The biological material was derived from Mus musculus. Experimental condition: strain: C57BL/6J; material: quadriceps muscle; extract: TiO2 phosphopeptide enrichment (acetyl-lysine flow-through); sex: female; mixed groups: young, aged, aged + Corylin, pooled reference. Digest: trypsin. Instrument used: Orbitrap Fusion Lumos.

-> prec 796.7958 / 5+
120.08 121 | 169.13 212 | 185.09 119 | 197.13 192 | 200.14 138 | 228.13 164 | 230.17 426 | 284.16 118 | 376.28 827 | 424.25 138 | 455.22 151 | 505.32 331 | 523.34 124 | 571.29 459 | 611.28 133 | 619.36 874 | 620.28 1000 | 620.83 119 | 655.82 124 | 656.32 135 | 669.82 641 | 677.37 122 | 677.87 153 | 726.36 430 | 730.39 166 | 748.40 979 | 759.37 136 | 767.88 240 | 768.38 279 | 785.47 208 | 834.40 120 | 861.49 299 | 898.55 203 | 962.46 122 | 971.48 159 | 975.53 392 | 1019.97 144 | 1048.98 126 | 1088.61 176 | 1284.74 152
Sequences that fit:
1. (tmt)-RNS(ph)LESQDVLTNQEDGPSISESPVLNIENEK(tmt) | more likely than not, 70%
2. (tmt)-RNSLES(ph)QDVLTNQEDGPSISESPVLNIENEK(tmt) | less likely, 20%
The site of the modification is ambiguous.
Protein: Cardiomyopathy-associated protein 5 (Cmya5, Q70KF4)
Species: Mus musculus
Observed mass: 3978.943 Da
Peak assignments for the first candidate:
  169.13 internal PV-CO
  185.09 internal PS
  197.13 internal PV
  200.14 internal LN-CO
  228.13 internal LN
  230.17 cleaved tag
  284.16 internal SPV
  376.28 y1
  424.25 internal PVLN
  455.22 b5²⁺
  505.32 y2
  571.29 b8-H3PO4²⁺
  611.28 b8-H2O²⁺
  619.36 y3
  620.28 b8²⁺
  620.83 b9-H3PO4²⁺
  669.82 b9²⁺
  677.37 b10-H3PO4²⁺
  677.87 y10-NH3²⁺
  726.36 b10²⁺
  730.39 y4-H2O
  748.40 y4
  767.88 b11-H2O²⁺
  768.38 b11-H2O²⁺ 13C
  861.49 y5
  962.46 b14²⁺
  975.53 y6
  1019.97 b15²⁺
  1088.61 y7
  1284.74 y9